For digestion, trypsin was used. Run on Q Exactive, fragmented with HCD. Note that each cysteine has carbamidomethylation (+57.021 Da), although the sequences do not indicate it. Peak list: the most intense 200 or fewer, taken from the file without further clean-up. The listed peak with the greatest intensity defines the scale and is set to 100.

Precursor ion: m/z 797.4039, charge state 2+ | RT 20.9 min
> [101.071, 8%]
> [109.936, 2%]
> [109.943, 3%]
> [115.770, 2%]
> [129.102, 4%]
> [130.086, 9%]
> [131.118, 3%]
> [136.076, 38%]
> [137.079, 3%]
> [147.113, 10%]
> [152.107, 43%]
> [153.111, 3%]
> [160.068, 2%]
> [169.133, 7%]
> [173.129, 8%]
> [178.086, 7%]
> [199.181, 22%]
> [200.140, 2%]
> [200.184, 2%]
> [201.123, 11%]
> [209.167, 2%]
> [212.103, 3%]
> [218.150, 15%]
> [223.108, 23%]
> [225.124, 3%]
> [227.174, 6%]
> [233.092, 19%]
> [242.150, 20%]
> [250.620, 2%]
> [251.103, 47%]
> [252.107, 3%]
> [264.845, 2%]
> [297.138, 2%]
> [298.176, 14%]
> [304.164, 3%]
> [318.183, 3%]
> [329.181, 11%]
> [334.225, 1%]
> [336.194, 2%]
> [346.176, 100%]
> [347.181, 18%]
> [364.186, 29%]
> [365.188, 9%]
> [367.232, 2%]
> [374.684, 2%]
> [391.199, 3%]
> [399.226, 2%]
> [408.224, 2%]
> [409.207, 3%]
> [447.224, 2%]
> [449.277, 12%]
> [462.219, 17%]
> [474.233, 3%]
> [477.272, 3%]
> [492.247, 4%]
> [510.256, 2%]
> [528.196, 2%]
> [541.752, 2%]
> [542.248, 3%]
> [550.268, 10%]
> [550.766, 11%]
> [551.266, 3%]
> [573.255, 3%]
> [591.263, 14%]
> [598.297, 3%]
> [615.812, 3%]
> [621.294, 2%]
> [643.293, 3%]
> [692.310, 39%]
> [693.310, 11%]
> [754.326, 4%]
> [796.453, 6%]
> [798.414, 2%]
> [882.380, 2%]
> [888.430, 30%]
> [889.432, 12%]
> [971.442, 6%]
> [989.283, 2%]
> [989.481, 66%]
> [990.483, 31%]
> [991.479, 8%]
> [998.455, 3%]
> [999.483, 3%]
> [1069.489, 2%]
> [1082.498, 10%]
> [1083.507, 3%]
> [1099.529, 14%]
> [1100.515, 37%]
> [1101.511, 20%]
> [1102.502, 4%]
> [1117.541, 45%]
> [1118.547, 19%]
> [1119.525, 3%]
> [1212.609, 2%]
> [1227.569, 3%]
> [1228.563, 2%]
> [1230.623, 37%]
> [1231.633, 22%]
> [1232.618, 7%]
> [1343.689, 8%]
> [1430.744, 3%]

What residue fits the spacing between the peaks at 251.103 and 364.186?
The peaks are 113.083 apart, matching leucine or isoleucine (L/I) with residue mass 113.084.

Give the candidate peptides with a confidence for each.
YSIIQTK[Crotonyl]TEDEAK
Confidence: 0.99

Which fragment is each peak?
y1 (147.113), y2 (218.150), y4 (462.219), y5 (591.263), y6 (692.310), y7 (888.430), y8 (989.481), y9 (1117.541), y10 (1230.623), y10²⁺ (615.812), y12 (1430.744), b2 (251.103), b3 (364.186), b4 (477.272), y1-H2O (129.102), y1-NH3 (130.086), y2-H2O (200.140), y2-NH3 (201.123), y3-H2O (329.181), y5-H2O (573.255), y9-H2O (1099.529), y9-NH3 (1100.515), y9-H2O²⁺ (550.268), y9-NH3²⁺ (550.766), y10-H2O (1212.609), b2-H2O (233.092), b3-H2O (346.176), a2 (223.108), a3 (336.194), a4 (449.277), int. II-CO (199.181), int. II (227.174), int. IQ (242.150), int. TK[Crotonyl] (298.176), int. TK[Crotonyl]T (399.226), int. K[Crotonyl]TED (542.248), immonium Q (101.071), immonium Y (136.076), immonium Y M+1 (137.079), int. II-CO M+1 (200.184), b2 M+1 (252.107), b3-H2O M+1 (347.181), b3 M+1 (365.188), y9-NH3²⁺ M+1 (551.266), y6 M+1 (693.310), y7 M+1 (889.432), y8 M+1 (990.483), y8 M+2 (991.479), y9-NH3 M+1 (1101.511), y9 M+1 (1118.547), y10 M+1 (1231.633)